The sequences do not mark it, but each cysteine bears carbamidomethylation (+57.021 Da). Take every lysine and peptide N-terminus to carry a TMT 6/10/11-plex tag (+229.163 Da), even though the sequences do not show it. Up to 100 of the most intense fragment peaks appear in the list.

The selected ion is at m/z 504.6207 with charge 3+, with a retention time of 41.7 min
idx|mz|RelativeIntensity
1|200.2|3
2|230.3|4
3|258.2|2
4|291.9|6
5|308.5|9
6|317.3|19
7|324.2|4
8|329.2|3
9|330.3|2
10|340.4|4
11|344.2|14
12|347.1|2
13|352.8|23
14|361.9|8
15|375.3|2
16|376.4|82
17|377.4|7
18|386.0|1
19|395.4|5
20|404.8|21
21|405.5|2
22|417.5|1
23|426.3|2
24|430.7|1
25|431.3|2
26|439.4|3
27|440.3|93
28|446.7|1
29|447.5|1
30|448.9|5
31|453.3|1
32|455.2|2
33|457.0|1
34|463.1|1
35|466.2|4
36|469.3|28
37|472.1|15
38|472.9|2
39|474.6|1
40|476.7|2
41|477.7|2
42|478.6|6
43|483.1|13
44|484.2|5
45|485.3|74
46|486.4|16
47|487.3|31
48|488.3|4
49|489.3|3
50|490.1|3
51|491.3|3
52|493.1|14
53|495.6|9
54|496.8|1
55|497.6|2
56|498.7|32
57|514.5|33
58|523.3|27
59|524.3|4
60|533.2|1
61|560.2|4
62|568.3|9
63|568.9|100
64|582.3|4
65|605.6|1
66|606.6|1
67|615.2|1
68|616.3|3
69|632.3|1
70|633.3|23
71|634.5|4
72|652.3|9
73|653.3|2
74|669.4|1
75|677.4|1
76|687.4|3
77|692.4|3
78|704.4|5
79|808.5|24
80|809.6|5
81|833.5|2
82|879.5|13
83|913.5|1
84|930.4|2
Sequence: SPAPPEAQEK (prob. 0.99)
PTMs: only the fixed ones
Calculated monoisotopic mass: 1510.8397 Da
Mass error: +0.4 ppm
Explained intensity: 66%
Bond coverage: 6 of 9
Species: Mus musculus
Neutral mass: 1510.840 Da
Residues the ladder does not order: S1-A3, Q8-E9
Marked peaks:
317.3  y3^2 or b1
340.4  b5^2
352.8  y4^2
376.4  y1
377.4  y1 M+1
404.8  b6^2
431.3  b7-H2O^2
440.3  b7^2
485.3  b3
486.4  b3 M+1
498.7  prec-H2O^3
514.5  y7^2
568.9  b9^2
582.3  b4
633.3  y3
634.5  y3 M+1
687.4  y4-NH3
704.4  y4
808.5  b6
809.6  b6 M+1
833.5  y5
879.5  b7

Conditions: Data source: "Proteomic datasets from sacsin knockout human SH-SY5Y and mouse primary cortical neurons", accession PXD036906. The material is from Mus musculus. Enzymatic digestion was performed using trypsin. Precursors were fragmented using CID. Expect fragment mass errors of up to 0.5 m/z.